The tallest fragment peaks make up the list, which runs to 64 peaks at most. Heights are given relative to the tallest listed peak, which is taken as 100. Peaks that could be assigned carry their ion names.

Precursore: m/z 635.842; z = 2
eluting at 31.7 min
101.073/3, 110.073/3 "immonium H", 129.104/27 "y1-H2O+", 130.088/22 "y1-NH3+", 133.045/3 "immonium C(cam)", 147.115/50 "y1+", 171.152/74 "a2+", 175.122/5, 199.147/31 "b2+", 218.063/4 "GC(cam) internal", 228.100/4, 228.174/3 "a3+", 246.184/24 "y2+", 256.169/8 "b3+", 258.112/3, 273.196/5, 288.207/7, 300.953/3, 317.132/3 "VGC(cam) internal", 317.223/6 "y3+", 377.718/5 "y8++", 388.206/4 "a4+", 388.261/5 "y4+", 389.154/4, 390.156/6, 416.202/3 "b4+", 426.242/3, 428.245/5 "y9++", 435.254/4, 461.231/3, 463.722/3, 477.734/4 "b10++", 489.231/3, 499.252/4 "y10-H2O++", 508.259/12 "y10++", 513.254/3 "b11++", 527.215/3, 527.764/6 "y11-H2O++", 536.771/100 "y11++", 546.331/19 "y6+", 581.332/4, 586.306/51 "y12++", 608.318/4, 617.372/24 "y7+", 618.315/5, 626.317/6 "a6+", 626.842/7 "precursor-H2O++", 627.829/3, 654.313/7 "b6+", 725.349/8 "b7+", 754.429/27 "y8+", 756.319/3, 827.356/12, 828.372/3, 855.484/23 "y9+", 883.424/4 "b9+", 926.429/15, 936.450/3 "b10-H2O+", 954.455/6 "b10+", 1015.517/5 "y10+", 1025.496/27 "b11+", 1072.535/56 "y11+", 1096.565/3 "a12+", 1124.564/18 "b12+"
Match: VVGC(cam)THAGTAAVK
P(correct): 99%
Alternatives: none
Formula: C53H91N17O17S; Explained intensity: 87%; Backbone bonds with an ion: 11 of 12; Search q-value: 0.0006; Peptide ends: one end was not made by the enzyme; Order not shown by the fragments: G8-T9

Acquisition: Experimental condition: material: bacterial cells; medium: meat simulation medium; time: exponential growth phase. The proteins had been digested by trypsin. Data were collected with HCD fragmentation on Q Exactive HF-X.